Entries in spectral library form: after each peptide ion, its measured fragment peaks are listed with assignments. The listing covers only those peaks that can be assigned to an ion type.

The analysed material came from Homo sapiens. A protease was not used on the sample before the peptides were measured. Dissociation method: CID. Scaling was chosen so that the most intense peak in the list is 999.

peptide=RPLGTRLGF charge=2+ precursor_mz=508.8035
mz 166.086 intens 88 "y(1)"
mz 223.107 intens 122 "y(2)"
mz 237.134 intens 54 "b(2)-NH3"
mz 332.206 intens 81 "b(6)-H2O++"
mz 332.697 intens 96 "b(6)-NH3++"
mz 341.211 intens 210 "b(6)++"
mz 349.234 intens 95 "b(3)-H2O"
mz 417.750 intens 94 "b(8)-NH3++"
mz 426.263 intens 541 "b(8)++"
mz 430.752 intens 196 "y(8)++"
mz 500.292 intens 197 "p-NH3++"
mz 525.309 intens 57 "b(5)"
mz 650.361 intens 266 "y(6)"
mz 664.388 intens 168 "b(6)-NH3"
mz 763.445 intens 169 "y(7)"
mz 777.474 intens 165 "b(7)-NH3"
mz 834.493 intens 129 "b(8)-NH3"
mz 860.498 intens 999 "y(8)"
Confidence: almost certain, 99%